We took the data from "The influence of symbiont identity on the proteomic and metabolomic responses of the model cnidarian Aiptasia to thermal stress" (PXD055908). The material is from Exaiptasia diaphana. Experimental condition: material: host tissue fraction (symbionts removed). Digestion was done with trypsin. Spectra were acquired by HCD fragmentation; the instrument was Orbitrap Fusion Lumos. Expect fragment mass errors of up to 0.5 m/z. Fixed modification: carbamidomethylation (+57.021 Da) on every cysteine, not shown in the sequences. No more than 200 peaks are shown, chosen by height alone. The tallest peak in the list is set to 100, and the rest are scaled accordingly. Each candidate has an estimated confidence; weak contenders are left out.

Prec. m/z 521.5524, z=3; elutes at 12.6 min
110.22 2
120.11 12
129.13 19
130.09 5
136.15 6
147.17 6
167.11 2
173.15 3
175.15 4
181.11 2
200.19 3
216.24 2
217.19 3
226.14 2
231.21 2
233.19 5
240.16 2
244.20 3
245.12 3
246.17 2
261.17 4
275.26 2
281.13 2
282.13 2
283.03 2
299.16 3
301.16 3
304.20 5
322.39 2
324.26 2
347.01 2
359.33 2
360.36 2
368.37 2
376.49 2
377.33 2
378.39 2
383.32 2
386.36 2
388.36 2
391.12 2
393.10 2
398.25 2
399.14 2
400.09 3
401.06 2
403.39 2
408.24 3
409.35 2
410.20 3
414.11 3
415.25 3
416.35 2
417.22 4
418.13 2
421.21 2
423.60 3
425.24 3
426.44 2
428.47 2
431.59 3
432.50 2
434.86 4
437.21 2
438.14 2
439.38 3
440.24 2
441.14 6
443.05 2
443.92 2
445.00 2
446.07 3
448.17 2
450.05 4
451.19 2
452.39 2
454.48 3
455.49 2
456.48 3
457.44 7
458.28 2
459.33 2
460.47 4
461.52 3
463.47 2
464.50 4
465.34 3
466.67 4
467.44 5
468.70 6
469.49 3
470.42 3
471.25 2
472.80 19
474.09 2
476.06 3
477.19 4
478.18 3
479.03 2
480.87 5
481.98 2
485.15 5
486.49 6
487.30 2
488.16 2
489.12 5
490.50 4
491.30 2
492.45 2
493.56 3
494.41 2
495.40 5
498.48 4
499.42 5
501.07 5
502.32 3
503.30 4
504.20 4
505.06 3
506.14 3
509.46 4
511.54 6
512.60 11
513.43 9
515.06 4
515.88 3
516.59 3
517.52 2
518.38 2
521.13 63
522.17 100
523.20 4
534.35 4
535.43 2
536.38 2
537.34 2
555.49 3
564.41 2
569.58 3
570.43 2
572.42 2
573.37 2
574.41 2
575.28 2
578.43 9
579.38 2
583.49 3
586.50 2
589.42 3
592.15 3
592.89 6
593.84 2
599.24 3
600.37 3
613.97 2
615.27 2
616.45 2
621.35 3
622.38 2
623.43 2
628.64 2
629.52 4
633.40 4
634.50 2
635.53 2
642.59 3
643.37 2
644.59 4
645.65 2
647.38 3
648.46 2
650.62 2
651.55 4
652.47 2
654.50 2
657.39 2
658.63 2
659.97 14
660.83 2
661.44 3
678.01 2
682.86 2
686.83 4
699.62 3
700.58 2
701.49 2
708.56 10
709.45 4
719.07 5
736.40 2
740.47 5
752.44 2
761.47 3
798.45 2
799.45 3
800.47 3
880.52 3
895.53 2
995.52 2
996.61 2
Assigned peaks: 472.80 -> y12+++; 129.13 -> y1-H2O; 659.97 -> y11++; 120.11 -> immonium F; 708.56 -> y12++; 578.43 -> y10++; 147.17 -> y1; 136.15 -> immonium Y; 441.14 -> y8++; 485.15 -> y4; 261.17 -> y2; 245.12 -> b2; 599.24 -> y5; 408.24 -> b3; 736.40 -> y6; 995.52 -> y9; 110.22 -> immonium H; 398.25 -> y3
Peptide candidates: {"FPYCDGSHNSHNK": "99%"}
Chemical formula: C66H91N21O22S
Precursor error: -0.9 ppm
Matched intensity: 16%
Backbone bonds with an ion: 11 of 12
Taxon: Exaiptasia diaphana
Precursor neutral mass: 1561.635 Da